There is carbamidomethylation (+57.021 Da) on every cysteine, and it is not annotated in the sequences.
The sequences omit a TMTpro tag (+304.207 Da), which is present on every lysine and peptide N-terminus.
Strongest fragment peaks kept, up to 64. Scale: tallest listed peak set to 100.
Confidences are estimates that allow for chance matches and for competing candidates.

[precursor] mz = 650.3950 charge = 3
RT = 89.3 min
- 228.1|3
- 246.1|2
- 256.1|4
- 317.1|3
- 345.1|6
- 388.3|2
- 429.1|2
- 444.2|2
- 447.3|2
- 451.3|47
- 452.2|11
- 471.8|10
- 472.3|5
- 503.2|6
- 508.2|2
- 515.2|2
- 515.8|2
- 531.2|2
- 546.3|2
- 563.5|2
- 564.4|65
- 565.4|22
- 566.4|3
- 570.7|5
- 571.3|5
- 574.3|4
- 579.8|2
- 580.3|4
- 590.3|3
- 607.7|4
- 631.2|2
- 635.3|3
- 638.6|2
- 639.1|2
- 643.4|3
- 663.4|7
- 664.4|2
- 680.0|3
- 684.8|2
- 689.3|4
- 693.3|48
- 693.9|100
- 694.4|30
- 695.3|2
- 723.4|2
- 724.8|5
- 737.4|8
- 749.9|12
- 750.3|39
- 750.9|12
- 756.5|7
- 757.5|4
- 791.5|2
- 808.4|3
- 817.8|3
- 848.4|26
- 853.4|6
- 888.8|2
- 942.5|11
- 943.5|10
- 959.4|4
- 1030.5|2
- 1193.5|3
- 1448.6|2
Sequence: AAPVLWSEQVLK (confidence 99%)
Mods: only the fixed ones; Molecular formula: C79[13C]14H151N17[15N]4O23; Theoretical neutral mass: 1948.1643 Da; Error: -0.6 ppm; Intensity explained: 56%; Backbone bonds with an ion: 8 of 11; Species: Streptomyces formicae; Precursor neutral mass: 1948.163 Da; Order not shown by the fragments: A1-A2, P3-V4, S7-E8
Fragment ions: 447.3 (b(2)); 451.3 (y(1)); 452.2 (y(1) isotope); 471.8 (b(6)^2+); 546.3 (y(2)-H2O); 564.4 (y(2)); 565.4 (y(2) isotope); 643.4 (b(4)); 663.4 (y(3)); 664.4 (y(3) isotope); 693.9 (b(10)^2+); 750.3 (b(11)^2+); 756.5 (b(5)); 757.5 (b(5) isotope); 791.5 (y(4)); 942.5 (b(6)); 1193.5 (y(7))

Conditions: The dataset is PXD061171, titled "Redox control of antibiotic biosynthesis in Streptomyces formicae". The analysed material came from Streptomyces formicae. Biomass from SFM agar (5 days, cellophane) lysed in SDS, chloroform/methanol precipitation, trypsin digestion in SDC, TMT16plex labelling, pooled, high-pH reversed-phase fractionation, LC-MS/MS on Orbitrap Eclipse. Experimental condition: material: whole-cell biomass; medium: SFM agar; time: 5 days growth. enzyme=trypsin. The mass spectrometer used was Orbitrap Eclipse, with CID as the fragmentation method. Fragment masses are of low resolution, good to about 0.5 m/z.